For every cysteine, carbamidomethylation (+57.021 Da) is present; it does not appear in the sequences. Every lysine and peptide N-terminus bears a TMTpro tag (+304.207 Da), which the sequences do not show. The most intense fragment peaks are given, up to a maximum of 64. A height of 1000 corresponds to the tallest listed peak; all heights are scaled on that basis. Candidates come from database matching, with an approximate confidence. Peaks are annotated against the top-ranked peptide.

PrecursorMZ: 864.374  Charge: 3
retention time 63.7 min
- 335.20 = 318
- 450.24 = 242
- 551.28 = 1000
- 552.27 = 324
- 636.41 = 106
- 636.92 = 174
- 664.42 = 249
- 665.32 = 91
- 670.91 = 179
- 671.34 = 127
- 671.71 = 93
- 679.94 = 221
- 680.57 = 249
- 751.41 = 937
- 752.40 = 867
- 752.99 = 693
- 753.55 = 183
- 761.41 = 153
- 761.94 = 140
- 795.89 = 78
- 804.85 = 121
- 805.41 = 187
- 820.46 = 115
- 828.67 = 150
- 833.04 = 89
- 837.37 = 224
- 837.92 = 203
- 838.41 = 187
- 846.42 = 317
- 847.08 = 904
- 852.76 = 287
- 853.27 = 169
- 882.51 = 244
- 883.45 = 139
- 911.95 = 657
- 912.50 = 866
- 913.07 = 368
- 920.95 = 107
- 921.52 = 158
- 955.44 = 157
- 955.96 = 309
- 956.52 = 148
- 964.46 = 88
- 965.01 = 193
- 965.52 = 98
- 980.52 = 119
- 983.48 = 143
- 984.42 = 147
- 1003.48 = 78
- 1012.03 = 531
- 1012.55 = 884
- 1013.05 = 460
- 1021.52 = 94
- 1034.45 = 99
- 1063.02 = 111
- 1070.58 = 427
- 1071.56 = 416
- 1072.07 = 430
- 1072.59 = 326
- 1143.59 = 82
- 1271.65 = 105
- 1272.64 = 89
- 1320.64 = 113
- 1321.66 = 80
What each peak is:
- y2, 335.20
- y3, 450.24
- y4, 551.28
- y4 isotope, 552.27
- y5, 664.42
- y5 isotope, 665.32
- b9-H2O++, 670.91
- b9++, 679.94
- y6, 751.41
- b10++, 761.41
- b11-H2O++, 795.89
- b11++, 804.85
- b5, 820.46
- b12-H2O++, 846.42
- y7, 882.51
- y7 isotope, 883.45
- b13-H2O++, 911.95
- b13++, 920.95
- b14-H2O++, 955.44
- b14++, 964.46
- y8-H2O, 965.52
- b6, 980.52
- y8, 983.48
- b15-H2O++, 1012.03
- y9, 1070.58
- b7, 1143.59
- b8, 1271.65
- b8 isotope, 1272.64
- y11, 1320.64
- y11 isotope, 1321.66
Best match: N[Deamidated]GQTNCYQSYSTMSITDCR
ID confidence: 85%
Other contenders: NGQTN[Deamidated]CYQSYSTMSITDCR (prob. 10%)
The site of the modification is ambiguous.
Monoisotopic mass: 2590.1059 Da
Bonds covered: 13 of 18
Protein: Ribonuclease pancreatic (RNASE1, P61823)

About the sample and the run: The sample was obtained from Homo sapiens. Recorded for this sample: material: cultured cells; extract: OOPS interface (RNA-bound proteins); mixed conditions: mesothelioma patient-derived cell lines 7T, 8T, 13T and healthy primary control cells. Peptides were generated by digestion with trypsin. Measured on Orbitrap Fusion Lumos (CID). Low-resolution MS/MS; allow 0.5 m/z on fragment masses.